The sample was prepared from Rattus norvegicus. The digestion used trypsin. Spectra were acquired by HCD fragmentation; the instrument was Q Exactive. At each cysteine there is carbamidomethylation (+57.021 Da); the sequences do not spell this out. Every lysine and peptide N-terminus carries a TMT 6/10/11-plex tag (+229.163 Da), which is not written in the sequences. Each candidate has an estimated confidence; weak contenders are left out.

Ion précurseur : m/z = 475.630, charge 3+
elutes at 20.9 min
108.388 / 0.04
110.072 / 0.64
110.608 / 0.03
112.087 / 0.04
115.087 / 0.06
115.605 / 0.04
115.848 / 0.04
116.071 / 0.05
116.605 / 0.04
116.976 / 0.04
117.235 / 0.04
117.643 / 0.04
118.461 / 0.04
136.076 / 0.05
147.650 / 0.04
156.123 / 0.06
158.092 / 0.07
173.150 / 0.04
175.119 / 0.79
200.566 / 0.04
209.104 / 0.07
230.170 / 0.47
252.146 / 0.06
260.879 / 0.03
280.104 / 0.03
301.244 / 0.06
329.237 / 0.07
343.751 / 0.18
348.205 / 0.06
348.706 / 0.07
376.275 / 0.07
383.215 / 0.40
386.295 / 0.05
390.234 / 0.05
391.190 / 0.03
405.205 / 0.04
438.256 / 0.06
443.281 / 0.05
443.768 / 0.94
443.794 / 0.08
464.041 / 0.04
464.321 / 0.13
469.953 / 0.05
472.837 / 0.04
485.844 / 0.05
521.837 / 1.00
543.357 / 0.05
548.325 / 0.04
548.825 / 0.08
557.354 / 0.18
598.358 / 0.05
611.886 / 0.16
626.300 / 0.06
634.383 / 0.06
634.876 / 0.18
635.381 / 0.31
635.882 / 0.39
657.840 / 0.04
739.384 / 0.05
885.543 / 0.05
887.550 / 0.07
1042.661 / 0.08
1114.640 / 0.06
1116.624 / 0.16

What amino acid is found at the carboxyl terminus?
R = arginine.

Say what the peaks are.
[(175.119, "y1+ +R"), (383.215, "y3+ +AH"), (626.300, "y5+ +QD"), (739.384, "y6+ +I"), (548.825, "y7++ +K"), (329.237, "b1+ +V"), (343.751, "b2++ +K"), (464.321, "b4++ +IQ"), (1042.661, "b5+ +D"), (521.837, "b5++"), (557.354, "b6++ +A"), (158.092, "y1-NH3+"), (301.244, "a1+"), (469.953, "precursor-NH3+++"), (209.104, "AH internal"), (110.072, "Imm-H"), (112.087, "Imm-R-NH3"), (230.170, "cleaved tag")]

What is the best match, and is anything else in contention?
VKIQDAHR (very high)

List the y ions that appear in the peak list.
y1, y3, y5, y6 and y7.